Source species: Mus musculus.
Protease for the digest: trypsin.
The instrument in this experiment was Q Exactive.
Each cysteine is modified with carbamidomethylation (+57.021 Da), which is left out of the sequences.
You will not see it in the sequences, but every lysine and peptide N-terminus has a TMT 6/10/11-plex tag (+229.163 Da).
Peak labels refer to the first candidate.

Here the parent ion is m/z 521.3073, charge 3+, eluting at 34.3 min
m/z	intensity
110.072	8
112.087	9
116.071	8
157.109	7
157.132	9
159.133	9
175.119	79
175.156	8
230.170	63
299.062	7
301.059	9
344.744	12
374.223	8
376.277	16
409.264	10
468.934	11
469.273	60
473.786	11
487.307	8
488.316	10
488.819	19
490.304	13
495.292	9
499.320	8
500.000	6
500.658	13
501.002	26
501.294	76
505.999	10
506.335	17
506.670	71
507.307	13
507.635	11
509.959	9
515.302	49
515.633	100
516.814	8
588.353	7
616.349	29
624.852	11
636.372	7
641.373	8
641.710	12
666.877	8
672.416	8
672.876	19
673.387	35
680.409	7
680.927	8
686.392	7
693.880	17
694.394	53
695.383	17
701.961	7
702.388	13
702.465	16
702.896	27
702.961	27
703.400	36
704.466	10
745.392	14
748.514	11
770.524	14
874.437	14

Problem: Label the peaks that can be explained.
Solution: {"y_1 +R": 175.119, "y_3^2 +KR": 344.744, "y_4^2 +E": 409.264, "y_5^2 +E": 473.786, "b_2 +GS": 374.223, "b_3 +L": 487.307, "b_4 +E": 616.349, "b_5 +E": 745.392, "b_6 +E": 874.437, "b_8^2 +KR": 694.394, "y_1-H2O": 157.109, "a_4": 588.353, "precursor-H2O^3": 515.302, "precursor-NH3^3": 515.633, "R-NH3 immonium": 112.087, "whole tag": 230.170}

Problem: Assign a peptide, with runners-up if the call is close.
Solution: GSLEEEKRR, very high, 98%

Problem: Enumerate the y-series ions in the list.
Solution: y1, y3, y4 and y5.

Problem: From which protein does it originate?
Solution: Nuclear mitotic apparatus protein 1 (Numa1, E9Q7G0), residues 710 to 718.

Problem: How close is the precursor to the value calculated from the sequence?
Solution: We calculate m/z 521.3069, so the error is +0.7 ppm.